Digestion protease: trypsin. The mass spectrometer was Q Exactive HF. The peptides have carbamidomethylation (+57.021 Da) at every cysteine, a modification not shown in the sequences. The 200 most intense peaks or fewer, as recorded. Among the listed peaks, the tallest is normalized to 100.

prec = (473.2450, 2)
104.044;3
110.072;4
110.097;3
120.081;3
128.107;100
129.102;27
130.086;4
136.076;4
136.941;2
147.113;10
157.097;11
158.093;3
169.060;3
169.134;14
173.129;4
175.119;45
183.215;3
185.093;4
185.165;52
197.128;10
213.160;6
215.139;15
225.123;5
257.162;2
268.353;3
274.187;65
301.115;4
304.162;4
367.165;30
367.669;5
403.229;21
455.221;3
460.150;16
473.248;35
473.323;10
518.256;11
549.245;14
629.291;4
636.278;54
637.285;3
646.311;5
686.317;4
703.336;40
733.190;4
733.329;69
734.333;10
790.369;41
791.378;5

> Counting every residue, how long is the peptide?
Number of residues: 8.

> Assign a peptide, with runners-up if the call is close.
LVPSCDVR - 99%

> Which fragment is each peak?
157.097 internal PS-CO
158.093 y1-NH3
169.134 internal VP-CO
175.119 y1
185.093 internal PS
185.165 a2
197.128 internal VP
213.160 b2
257.162 y2-NH3
274.187 y2
367.165 y6^2+
367.669 y6^2+ M+1
460.150 internal PSCD
473.248 p^2+
549.245 y4
636.278 y5
637.285 y5 M+1
733.329 y6
734.333 y6 M+1